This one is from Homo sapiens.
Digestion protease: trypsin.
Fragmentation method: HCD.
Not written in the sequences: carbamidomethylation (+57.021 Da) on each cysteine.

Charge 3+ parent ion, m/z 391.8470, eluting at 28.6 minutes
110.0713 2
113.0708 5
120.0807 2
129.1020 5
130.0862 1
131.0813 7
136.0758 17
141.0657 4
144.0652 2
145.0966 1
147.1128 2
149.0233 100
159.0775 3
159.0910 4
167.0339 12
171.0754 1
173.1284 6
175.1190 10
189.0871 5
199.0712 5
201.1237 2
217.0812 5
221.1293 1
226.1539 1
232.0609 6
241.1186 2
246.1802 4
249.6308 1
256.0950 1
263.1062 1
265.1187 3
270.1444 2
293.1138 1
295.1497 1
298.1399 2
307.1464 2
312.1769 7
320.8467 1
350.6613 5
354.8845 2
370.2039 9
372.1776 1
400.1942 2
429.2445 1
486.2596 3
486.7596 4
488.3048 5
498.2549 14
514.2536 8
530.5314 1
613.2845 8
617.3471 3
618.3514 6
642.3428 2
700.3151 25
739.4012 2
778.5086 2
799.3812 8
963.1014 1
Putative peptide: GTDTVSN(+0.98)WHR, very strong
Calculated mass: 1172.5210 Da | Share of listed intensity explained: 31% | Backbone bonds with an ion: 7 of 9 | Protein: Protein FAM221B (FAM221B, A6H8Z2) | Species: Homo sapiens | Measured neutral mass: 1172.519 Da | Order not fixed by the main ion series: G1-T2, D3-T4
Annotated peaks:
700.32  y5
498.25  y3
175.12  y1
799.38  y6
613.28  y4
131.08  a2
312.18  y2
350.66  y5^2
141.07  b2-18
159.09  immonium W
159.08  b2
400.19  y6^2
241.12  y3-17^2
110.07  immonium H
307.15  y4^2
295.15  y2-17
249.63  y3^2
256.10  b3-18